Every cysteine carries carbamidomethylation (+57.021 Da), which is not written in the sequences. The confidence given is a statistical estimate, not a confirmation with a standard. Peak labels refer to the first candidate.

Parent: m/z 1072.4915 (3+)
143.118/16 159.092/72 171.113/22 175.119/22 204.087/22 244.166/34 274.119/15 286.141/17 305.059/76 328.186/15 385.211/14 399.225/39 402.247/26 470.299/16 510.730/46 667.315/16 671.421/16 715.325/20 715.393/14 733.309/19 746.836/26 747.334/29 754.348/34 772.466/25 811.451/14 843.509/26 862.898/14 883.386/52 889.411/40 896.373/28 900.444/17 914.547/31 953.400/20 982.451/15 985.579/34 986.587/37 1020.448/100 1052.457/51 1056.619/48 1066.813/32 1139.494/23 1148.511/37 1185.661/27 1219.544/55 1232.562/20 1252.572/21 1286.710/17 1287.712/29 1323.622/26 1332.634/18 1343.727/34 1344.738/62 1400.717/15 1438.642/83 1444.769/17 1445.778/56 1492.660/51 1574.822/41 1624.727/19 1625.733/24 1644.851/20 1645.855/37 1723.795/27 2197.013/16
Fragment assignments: 175.119 = y1 | 667.315 = y5 | 754.348 = y6 | 883.386 = y7 | 1020.448 = y8 | 510.730 = y8++ | 1148.511 = y9 | 1219.544 = y10 | 1332.634 = y11 | 1492.660 = y12 | 746.836 = y12++ | 889.411 = y14++ | 982.451 = y16++ | 733.309 = b7 | 896.373 = b8 | 953.400 = b9 | 1052.457 = b10 | 1139.494 = b11 | 1252.572 = b12 | 1323.622 = b13 | 1438.642 = b14 | 1624.727 = b15 | 1723.795 = b16 | 1066.813 = prec-NH3+++ | 159.092 = immonium W | 747.334 = y12++ M+1 | 1625.733 = b15 M+1
Likeliest peptide: RN[Ammonia-loss]GMAGYYGVSLADWVCLAQHESNYNTR
Reliability: favoured, 65%
Observed mass: 3214.453 Da

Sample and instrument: Source species: Mus musculus. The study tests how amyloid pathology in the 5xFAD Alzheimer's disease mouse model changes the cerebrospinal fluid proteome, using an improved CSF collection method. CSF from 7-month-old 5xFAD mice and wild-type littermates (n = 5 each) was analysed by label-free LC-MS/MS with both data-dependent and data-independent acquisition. The sample: material: cerebrospinal fluid. The proteins had been digested by trypsin. Measured on Q Exactive HF (HCD).